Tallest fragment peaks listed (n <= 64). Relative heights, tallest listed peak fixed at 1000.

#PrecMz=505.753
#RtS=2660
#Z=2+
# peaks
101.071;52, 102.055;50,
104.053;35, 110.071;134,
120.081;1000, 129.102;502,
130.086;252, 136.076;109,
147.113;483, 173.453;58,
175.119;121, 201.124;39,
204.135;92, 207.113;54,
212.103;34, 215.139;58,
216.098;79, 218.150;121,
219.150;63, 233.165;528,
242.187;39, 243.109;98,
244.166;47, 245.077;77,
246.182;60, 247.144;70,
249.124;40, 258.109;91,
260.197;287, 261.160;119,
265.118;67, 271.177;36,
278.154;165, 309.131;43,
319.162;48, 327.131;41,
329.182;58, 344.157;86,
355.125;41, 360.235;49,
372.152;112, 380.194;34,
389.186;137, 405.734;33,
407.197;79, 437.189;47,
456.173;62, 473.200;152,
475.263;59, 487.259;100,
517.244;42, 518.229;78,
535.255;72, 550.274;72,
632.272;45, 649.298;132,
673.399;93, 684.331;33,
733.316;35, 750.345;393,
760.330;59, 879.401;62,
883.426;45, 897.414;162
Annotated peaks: 120.081 -> F immonium, 233.165 -> a2, 129.102 -> y1-H2O, 147.113 -> y1, 750.345 -> y6, 130.086 -> y1-NH3, 278.154 -> y2, 897.414 -> y7, 473.200 -> int(TNQE), 389.186 -> y3-H2O, 649.298 -> y5, 261.160 -> b2, 372.152 -> int(NQE), 243.109 -> int(NQ), 258.109 -> int(QE), 344.157 -> int(TNQ), 216.098 -> int(TN), 407.197 -> y3, 518.229 -> y4-NH3, 535.255 -> y4, 879.401 -> y7-H2O, 101.071 -> Q immonium, 102.055 -> E immonium, 632.272 -> y5-NH3, 517.244 -> y4-H2O, 249.124 -> int(FT), 733.316 -> y6-NH3, 104.053 -> M immonium
Proposed peptides:
  IFTNQEMK (confidence 99%)
Modifications: none
Theoretical neutral mass: 1009.4903 Da
Explained intensity: 67%
Cleavages seen: 7 of 7
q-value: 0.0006
From protein: UDP-N-acetylenolpyruvoylglucosamine reductase (murB, Q8RDQ3)
Precursor neutral mass: 1009.491 Da

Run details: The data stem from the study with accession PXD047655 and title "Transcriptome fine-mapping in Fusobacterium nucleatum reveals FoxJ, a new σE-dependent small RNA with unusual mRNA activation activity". The sample analysed here came from Fusobacterium nucleatum subsp. nucleatum ATCC 23726. Sample details: strain: ATCC 23726; material: cells; genome: NZ_CP028109.1. Digestion: trypsin. The mass spectrometer used was Orbitrap Fusion, with HCD as the fragmentation method.